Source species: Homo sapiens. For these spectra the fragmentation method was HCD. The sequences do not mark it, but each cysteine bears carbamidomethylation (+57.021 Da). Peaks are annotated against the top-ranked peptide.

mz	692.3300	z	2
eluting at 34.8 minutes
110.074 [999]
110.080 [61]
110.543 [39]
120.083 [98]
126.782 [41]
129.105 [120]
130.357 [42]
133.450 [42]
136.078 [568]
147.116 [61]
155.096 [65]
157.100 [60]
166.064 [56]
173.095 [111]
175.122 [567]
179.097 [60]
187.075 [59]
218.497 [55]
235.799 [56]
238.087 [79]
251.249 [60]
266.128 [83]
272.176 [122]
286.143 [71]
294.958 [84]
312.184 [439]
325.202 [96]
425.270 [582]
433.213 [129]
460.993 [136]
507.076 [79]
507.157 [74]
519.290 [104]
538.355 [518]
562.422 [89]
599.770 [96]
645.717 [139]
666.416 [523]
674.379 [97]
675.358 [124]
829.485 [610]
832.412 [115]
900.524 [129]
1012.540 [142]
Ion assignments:
ion	m/z
y1 +R	175.122
y2 +H	312.184
y3 +I	425.270
y4 +I	538.355
y5 +Q	666.416
y6 +Y	829.485
y7 +A	900.524
y8++ +H	519.290
b2 +DA	187.075
y5-NH3++	325.202
imm. H	110.074
imm. Y	136.078
Best candidate: DACHAYQIIHR (confidence 99%)
Measured neutral mass: 1382.645 Da